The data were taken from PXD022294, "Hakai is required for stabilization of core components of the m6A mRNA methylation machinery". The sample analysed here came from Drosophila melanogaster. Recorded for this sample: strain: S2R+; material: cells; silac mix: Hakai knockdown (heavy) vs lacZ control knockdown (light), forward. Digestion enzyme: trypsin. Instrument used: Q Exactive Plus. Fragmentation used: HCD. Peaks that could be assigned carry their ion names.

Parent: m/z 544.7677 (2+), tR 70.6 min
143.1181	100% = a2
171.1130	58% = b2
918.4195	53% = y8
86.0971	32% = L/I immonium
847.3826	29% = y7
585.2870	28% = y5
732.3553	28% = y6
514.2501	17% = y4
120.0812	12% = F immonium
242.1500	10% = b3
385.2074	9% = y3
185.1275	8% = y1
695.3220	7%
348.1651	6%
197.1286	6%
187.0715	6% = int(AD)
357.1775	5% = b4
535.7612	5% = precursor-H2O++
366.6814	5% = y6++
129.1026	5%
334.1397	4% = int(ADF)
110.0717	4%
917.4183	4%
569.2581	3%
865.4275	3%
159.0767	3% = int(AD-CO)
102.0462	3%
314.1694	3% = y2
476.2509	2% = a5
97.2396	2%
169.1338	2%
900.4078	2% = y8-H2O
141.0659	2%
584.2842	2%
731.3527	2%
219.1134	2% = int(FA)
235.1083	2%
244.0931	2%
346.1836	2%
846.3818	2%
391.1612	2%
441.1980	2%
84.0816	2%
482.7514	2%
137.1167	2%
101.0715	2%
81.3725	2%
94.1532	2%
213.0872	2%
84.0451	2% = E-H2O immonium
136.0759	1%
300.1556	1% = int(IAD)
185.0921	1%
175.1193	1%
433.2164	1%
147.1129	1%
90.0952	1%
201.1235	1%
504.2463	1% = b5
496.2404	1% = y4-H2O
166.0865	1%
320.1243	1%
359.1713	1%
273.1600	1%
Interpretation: GIADFAEAER[Label:13C(6)15N(4)] - very high
Mods: a heavy SILAC label on R10 | Elemental formula: C40[13C]6H71N9[15N]4O17 | Calculated monoisotopic mass: 1087.5174 Da | Matched intensity: 83% | Cleavages seen: 8 of 9 | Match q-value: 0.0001 | Protein: RE66761p (Tom70, Q8MT29) | Order not shown by the fragments: G1-I2